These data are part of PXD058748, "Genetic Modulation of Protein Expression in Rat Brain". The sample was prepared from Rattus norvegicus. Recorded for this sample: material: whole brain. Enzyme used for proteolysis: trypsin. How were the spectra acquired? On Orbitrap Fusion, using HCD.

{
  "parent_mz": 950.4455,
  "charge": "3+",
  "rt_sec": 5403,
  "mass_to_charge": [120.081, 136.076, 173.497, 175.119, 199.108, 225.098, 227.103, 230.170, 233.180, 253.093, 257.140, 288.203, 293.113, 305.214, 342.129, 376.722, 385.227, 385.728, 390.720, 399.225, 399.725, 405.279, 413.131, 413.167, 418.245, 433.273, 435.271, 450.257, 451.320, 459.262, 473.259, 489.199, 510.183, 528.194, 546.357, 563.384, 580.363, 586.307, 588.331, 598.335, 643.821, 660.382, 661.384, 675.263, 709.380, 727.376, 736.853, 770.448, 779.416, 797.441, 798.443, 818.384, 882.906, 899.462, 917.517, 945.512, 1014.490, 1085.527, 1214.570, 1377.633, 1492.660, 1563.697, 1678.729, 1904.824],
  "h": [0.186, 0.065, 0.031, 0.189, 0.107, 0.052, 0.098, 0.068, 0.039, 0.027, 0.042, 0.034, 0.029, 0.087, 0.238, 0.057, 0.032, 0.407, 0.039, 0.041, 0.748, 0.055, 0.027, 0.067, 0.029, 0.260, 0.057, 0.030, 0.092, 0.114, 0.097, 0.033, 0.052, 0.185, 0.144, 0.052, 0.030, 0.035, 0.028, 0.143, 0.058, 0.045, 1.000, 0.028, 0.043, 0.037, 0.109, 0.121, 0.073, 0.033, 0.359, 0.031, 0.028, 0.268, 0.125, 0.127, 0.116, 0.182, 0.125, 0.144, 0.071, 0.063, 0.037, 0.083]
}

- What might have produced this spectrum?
  (tmtpro)-QIDHFPEDADYEADTAEYFLR
Certainty: near certain

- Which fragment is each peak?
  120.081: imm F, 136.076: imm Y, 175.119: y1, 199.108: internal PE-CO, 225.098: internal DH-CO, 227.103: internal PE, 253.093: internal DH, 288.203: y2, 293.113: internal YE, 305.214: intact tag, 342.129: internal PED, 390.720: b4-H2O^2, 399.725: b4^2, 405.279: a1, 413.167: internal PEDA, 418.245: y3-NH3, 433.273: b1, 435.271: y3, 473.259: b5^2, 489.199: internal FPED, 528.194: internal PEDAD, 546.357: b2, 586.307: b7^2, 598.335: y4, 643.821: b8^2, 661.384: b3, 727.376: y5, 736.853: b10^2, 770.448: a4, 798.443: b4, 818.384: b11^2, 882.906: b12^2, 899.462: y7, 917.517: a5, 945.512: b5, 1014.490: y8, 1085.527: y9, 1214.570: y10, 1377.633: y11, 1492.660: y12, 1563.697: y13, 1678.729: y14, 1904.824: y16

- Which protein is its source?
  Voltage-dependent calcium channel gamma-2 subunit (Cacng2, Q71RJ2), residues 79 to 99.